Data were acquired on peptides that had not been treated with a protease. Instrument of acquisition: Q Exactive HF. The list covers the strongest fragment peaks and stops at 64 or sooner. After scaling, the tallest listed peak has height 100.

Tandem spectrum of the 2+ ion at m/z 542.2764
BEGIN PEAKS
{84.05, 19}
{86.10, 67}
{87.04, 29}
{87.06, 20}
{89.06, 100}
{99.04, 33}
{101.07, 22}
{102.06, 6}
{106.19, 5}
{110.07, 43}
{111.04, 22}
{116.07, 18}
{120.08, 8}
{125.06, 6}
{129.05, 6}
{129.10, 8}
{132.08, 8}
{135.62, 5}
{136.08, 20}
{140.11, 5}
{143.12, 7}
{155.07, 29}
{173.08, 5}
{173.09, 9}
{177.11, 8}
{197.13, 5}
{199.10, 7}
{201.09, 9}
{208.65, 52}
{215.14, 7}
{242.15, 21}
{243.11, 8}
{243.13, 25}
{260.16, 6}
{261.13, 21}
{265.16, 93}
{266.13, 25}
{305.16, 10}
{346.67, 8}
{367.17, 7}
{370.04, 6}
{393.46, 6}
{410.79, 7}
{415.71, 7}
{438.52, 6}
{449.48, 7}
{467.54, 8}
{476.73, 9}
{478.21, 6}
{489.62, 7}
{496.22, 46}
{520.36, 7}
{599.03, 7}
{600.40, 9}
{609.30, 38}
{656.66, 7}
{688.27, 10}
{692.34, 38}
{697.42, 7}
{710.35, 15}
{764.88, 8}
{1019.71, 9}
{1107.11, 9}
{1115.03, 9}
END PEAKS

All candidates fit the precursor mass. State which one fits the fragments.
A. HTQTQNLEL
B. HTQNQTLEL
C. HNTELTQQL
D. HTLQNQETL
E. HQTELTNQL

Best fit: E
Matched b and y ions: 2 for A, 2 for B, 2 for C, 1 for D and 7 for E.

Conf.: 99%
Peaks accounted for: 260.16 (y2), 266.13 (b2), 367.17 (b3), 496.22 (b4), 609.30 (b5), 710.35 (b6), 476.73 (b8^2), 242.15 (y2-18), 243.13 (y2-17), 478.21 (b4-18), 692.34 (b6-18), 346.67 (b6-18^2), 84.05 (E-18 immonium), 86.10 (L/I immonium), 87.06 (N immonium), 101.07 (Q immonium), 102.06 (E immonium), 110.07 (H immonium)